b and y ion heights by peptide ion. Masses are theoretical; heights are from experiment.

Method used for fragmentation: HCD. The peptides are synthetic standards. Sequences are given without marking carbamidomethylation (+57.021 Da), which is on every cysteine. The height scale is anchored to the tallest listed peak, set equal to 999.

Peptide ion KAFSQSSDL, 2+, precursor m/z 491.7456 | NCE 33
BEGIN PEAKS
m/z = 132.102 | RelativeIntensity = 999 | label = y1
m/z = 200.139 | RelativeIntensity = 115 | label = b2
m/z = 247.129 | RelativeIntensity = 704 | label = y2
m/z = 281.653 | RelativeIntensity = 51 | label = b5++
m/z = 334.161 | RelativeIntensity = 26 | label = y3
m/z = 347.208 | RelativeIntensity = 333 | label = b3
m/z = 434.240 | RelativeIntensity = 243 | label = b4
m/z = 562.298 | RelativeIntensity = 307 | label = b5
m/z = 649.330 | RelativeIntensity = 179 | label = b6
m/z = 736.362 | RelativeIntensity = 179 | label = b7
m/z = 851.389 | RelativeIntensity = 923 | label = b8
END PEAKS

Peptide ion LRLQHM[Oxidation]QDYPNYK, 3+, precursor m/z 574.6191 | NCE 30
BEGIN PEAKS
m/z = 147.113 | RelativeIntensity = 571 | label = y1
m/z = 270.192 | RelativeIntensity = 54 | label = b2
m/z = 310.176 | RelativeIntensity = 446 | label = y2
m/z = 324.701 | RelativeIntensity = 714 | label = b5++
m/z = 383.277 | RelativeIntensity = 54 | label = b3
m/z = 398.218 | RelativeIntensity = 571 | label = b6++
m/z = 424.219 | RelativeIntensity = 89 | label = y3
m/z = 462.248 | RelativeIntensity = 232 | label = b7++
m/z = 511.335 | RelativeIntensity = 696 | label = b4
m/z = 519.761 | RelativeIntensity = 820 | label = b8++
m/z = 521.272 | RelativeIntensity = 767 | label = y4
m/z = 537.732 | RelativeIntensity = 178 | label = y8++
m/z = 601.293 | RelativeIntensity = 714 | label = b9++
m/z = 606.261 | RelativeIntensity = 161 | label = y9++
m/z = 648.394 | RelativeIntensity = 999 | label = b5
m/z = 649.819 | RelativeIntensity = 125 | label = b10++
m/z = 684.335 | RelativeIntensity = 642 | label = y5
m/z = 706.841 | RelativeIntensity = 606 | label = b11++
m/z = 726.832 | RelativeIntensity = 54 | label = y11++
m/z = 788.372 | RelativeIntensity = 54 | label = b12++
m/z = 795.429 | RelativeIntensity = 125 | label = b6
m/z = 799.362 | RelativeIntensity = 464 | label = y6
m/z = 927.421 | RelativeIntensity = 375 | label = y7
m/z = 1038.515 | RelativeIntensity = 107 | label = b8
m/z = 1074.456 | RelativeIntensity = 54 | label = y8
m/z = 1201.578 | RelativeIntensity = 161 | label = b9
END PEAKS

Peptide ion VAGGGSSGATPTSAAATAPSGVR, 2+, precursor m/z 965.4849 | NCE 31
BEGIN PEAKS
m/z = 171.113 | RelativeIntensity = 20 | label = b2
m/z = 175.119 | RelativeIntensity = 30 | label = y1
m/z = 331.209 | RelativeIntensity = 10 | label = y3
m/z = 342.177 | RelativeIntensity = 20 | label = b5
m/z = 418.241 | RelativeIntensity = 10 | label = y4
m/z = 515.294 | RelativeIntensity = 240 | label = y5
m/z = 573.263 | RelativeIntensity = 20 | label = b8
m/z = 586.331 | RelativeIntensity = 110 | label = y6
m/z = 593.315 | RelativeIntensity = 30 | label = y13++
m/z = 643.839 | RelativeIntensity = 20 | label = y14++
m/z = 644.300 | RelativeIntensity = 40 | label = b9
m/z = 687.378 | RelativeIntensity = 110 | label = y7
m/z = 745.348 | RelativeIntensity = 50 | label = b10
m/z = 758.416 | RelativeIntensity = 110 | label = y8
m/z = 829.453 | RelativeIntensity = 120 | label = y9
m/z = 900.490 | RelativeIntensity = 80 | label = y10
m/z = 987.522 | RelativeIntensity = 90 | label = y11
m/z = 1088.569 | RelativeIntensity = 40 | label = y12
m/z = 1185.622 | RelativeIntensity = 999 | label = y13
m/z = 1286.670 | RelativeIntensity = 280 | label = y14
m/z = 1357.707 | RelativeIntensity = 80 | label = y15
m/z = 1414.729 | RelativeIntensity = 130 | label = y16
m/z = 1501.760 | RelativeIntensity = 80 | label = y17
m/z = 1588.792 | RelativeIntensity = 20 | label = y18
END PEAKS